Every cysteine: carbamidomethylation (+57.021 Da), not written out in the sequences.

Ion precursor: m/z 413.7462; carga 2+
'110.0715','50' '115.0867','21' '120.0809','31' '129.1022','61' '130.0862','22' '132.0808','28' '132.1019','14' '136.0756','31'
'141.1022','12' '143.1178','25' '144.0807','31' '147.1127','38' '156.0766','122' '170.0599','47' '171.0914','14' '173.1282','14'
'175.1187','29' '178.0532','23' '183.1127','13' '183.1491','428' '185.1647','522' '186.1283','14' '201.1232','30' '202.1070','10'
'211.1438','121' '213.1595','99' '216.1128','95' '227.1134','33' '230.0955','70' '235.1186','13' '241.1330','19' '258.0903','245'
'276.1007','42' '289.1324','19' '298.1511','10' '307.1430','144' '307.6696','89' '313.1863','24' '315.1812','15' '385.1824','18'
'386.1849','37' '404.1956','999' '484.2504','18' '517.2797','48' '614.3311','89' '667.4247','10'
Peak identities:
129.10	y1-H2O
130.09	y1-NH3
147.11	y1
183.15	internal PI-CO
185.16	a2
211.14	internal PI
213.16	b2
230.10	internal PC-CO
258.09	internal PC
289.13	y2-H2O
307.14	y2
307.67	y5++
386.18	y3-H2O
404.20	y3
517.28	y4
614.33	y5
Ranking:
1. LVPIPCK	secure
Modifications: only the fixed ones; Calculated monoisotopic mass: 825.4782 Da; Precursor error: -0.5 ppm; Explained intensity: 78%; Backbone bonds with an ion: 5 of 6; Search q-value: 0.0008; Order not fixed by the main ion series: L1-V2

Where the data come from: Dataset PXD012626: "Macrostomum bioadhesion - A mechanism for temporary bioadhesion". Sample source (organism): Macrostomum lignano. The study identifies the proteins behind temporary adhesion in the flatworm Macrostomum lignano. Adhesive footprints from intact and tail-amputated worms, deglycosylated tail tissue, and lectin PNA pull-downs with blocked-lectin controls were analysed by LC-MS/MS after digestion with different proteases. Sample details: strain: DV1; material: adhesive footprints. Digestion: trypsin. Fragmentation was carried out by HCD, with Q Exactive as the instrument.